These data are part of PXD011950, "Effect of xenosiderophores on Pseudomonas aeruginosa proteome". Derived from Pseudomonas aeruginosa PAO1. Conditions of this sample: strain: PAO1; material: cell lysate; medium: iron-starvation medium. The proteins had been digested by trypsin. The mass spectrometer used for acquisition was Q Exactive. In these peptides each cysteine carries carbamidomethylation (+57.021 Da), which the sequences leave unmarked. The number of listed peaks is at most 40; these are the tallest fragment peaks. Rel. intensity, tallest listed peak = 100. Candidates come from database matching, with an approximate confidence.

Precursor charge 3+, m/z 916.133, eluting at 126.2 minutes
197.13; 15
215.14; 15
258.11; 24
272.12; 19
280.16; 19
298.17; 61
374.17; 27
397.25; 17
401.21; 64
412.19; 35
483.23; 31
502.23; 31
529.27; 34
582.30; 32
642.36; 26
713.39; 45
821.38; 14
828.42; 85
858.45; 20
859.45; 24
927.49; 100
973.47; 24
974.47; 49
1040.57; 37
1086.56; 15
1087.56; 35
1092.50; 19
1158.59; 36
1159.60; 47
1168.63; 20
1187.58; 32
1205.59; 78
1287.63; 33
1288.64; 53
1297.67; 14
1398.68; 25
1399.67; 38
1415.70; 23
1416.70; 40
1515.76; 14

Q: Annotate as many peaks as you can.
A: 258.11 = internal-EQ | 272.12 = b3 | 374.17 = internal-PFE | 401.21 = y3 | 502.23 = internal-PFEQ | 529.27 = y4 | 642.36 = y5 | 713.39 = y6 | 828.42 = y7 | 927.49 = y8 | 1040.57 = y9 | 1092.50 = b11 | 1168.63 = y10 | 1187.58 = b12-H2O | 1205.59 = b12 | 1297.67 = y11

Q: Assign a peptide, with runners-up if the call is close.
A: EAALGAQAHQDLPFEQLVDALQPER 99%
Probable co-eluting peptide: ITTVQEAIDYIVAHQQ (2+), giving 215.14 = b2 | 412.19 = y3 | 483.23 = y4 | 582.30 = y5 | 858.45 = y7 | 973.47 = y8 | 1086.56 = y9